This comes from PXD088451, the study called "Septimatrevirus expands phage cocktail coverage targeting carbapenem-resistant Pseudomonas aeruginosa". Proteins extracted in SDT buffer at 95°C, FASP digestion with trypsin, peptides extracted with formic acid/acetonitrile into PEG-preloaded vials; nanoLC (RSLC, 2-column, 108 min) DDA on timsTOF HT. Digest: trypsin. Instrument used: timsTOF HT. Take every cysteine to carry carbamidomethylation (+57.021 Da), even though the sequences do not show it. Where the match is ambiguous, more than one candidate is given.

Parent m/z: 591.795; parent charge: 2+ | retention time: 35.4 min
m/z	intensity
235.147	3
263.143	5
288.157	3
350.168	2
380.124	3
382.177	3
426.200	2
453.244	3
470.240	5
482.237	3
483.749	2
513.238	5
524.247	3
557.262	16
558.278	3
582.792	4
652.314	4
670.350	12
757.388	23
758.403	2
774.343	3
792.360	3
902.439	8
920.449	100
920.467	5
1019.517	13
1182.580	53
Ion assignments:
470.240	y4
557.262	y5 +S
670.350	y6 +L
757.388	y7 +S
920.449	y8 +Y
1019.517	y9 +V
263.143	b2 +YV
426.200	b3 +Y
513.238	b4 +S
902.439	y8-18
235.147	a2
582.792	p-18^2
1182.580	p
288.157	SLS internal
Candidates: {"YVYSLSHGEK": 0.99}
Calculated mass: 1181.5717 Da
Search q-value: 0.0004
Neutral mass: 1181.575 Da
Residues whose order the peaks leave open: H7-K10